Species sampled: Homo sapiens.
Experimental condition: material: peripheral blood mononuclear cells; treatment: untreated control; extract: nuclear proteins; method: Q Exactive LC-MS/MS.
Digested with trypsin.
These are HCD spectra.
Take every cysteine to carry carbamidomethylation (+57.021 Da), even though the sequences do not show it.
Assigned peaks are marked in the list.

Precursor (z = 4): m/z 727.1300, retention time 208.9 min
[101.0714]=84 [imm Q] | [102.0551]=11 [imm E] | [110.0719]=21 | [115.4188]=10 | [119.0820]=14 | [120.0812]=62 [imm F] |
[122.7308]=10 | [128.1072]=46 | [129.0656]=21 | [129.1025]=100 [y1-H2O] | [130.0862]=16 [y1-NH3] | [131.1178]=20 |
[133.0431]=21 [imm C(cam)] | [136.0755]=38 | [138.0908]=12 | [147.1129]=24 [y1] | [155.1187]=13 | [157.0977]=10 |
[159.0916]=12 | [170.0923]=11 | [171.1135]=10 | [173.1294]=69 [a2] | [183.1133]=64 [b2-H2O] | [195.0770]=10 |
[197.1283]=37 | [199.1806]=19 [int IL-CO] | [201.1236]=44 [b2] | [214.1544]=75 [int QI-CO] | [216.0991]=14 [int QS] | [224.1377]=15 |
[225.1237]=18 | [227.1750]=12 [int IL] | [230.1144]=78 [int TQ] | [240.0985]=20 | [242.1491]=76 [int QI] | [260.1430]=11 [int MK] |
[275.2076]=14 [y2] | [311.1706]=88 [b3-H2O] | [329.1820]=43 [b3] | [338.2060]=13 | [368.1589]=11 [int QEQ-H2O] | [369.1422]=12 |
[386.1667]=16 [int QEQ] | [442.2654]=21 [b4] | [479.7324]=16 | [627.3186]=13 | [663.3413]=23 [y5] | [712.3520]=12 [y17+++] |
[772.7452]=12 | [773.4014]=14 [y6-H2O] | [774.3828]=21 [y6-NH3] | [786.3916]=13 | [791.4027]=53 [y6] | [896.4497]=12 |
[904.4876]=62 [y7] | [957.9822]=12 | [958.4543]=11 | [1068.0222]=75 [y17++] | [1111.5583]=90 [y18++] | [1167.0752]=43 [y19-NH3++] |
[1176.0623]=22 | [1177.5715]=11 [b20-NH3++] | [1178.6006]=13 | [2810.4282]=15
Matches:
- VTQILQSPAFREDLECLIQEQMKK via the M+1 peak 0.90
PTMs: only the fixed ones | Elemental formula: C126H210N34O40S2 | Calculated monoisotopic mass: 2903.4885 Da | Explained intensity: 73% | Taxon: Homo sapiens | Precursor neutral mass: 2904.491 Da (M+1 peak)